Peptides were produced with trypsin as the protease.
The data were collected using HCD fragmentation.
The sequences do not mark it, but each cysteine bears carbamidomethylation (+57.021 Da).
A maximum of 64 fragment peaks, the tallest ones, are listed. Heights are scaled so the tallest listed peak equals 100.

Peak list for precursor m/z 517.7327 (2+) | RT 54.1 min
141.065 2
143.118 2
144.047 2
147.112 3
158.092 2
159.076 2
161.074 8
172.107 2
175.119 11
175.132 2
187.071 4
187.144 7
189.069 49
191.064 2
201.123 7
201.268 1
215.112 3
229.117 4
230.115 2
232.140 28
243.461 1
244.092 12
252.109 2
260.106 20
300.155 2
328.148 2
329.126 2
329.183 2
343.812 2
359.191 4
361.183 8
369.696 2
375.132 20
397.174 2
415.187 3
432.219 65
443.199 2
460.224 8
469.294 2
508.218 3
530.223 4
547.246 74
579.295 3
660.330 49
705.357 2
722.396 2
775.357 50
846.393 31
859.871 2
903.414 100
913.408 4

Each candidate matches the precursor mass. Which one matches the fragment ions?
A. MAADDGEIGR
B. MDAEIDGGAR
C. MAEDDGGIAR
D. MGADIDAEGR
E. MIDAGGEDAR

Best fit: D
Per candidate, the matched b and y ions number 3 for A, 2 for B, 2 for C, 12 for D and 4 for E.

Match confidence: 0.99
Ions assigned:
158.092 → y1-NH3
159.076 → int(AD-CO)
161.074 → a2
175.119 → y1
187.071 → int(AD)
189.069 → b2
201.123 → int(DI-CO)
215.112 → y2-NH3
229.117 → int(DI)
232.140 → y2
244.092 → int(GAD)
260.106 → b3
300.155 → int(ADI)
361.183 → y3
375.132 → b4
432.219 → y4
530.223 → y5-NH3
547.246 → y5
660.330 → y6
775.357 → y7
846.393 → y8
903.414 → y9